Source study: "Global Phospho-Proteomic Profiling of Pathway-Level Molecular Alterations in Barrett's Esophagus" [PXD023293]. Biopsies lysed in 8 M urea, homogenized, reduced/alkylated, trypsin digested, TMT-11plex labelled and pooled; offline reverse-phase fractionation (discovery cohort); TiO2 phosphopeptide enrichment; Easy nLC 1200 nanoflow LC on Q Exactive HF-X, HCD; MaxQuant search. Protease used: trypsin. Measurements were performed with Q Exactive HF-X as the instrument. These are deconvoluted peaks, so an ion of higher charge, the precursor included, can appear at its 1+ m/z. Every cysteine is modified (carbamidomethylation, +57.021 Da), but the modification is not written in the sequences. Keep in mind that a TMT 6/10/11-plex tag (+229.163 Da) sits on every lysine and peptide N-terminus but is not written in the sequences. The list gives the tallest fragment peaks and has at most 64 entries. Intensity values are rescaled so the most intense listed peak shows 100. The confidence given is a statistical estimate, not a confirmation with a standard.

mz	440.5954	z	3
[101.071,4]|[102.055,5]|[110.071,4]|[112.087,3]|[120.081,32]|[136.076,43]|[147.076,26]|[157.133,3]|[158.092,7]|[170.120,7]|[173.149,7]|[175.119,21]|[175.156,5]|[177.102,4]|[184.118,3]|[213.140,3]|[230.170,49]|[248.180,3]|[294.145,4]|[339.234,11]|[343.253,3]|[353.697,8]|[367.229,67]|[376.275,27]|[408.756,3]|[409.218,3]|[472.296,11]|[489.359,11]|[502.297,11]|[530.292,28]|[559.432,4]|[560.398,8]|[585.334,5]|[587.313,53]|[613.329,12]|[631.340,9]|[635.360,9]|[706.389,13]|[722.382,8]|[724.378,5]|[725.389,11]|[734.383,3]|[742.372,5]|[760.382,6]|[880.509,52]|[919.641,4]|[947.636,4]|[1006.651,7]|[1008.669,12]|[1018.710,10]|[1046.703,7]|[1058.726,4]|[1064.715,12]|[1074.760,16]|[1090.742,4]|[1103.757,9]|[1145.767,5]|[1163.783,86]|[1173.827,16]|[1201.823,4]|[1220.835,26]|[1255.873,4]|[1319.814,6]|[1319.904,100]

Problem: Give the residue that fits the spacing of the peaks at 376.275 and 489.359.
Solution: A residue mass of 113.084, that of leucine or isoleucine (L/I), matches the observed gap of 113.084.

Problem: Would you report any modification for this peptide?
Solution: No, none to report.

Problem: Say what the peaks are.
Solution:
376.275 → y1 +K
489.359 → y2 +I
560.398 → y3 +A
367.229 → b1 +H
184.118 → b1^2
530.292 → b2 +Y
631.340 → b3 +T
760.382 → b4 +E
613.329 → b3-H2O
742.372 → b4-H2O
339.234 → a1
502.297 → a2
102.055 → Imm-E
110.071 → Imm-H
136.076 → Imm-Y
230.170 → tag ion

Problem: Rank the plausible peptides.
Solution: HYTEAIK
Assignment confidence: 99%
Next best: none

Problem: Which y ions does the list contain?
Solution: y1, y2 and y3.

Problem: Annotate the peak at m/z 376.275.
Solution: m/z 376.275 is labelled y1, which refers to the last residue (K), charge 1+.

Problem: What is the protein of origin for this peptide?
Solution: Stress-induced-phosphoprotein 1 (STIP1, P31948), residues 382 to 388.

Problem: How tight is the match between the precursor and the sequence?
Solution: By calculation the m/z is 440.5956, which means an error of -0.5 ppm.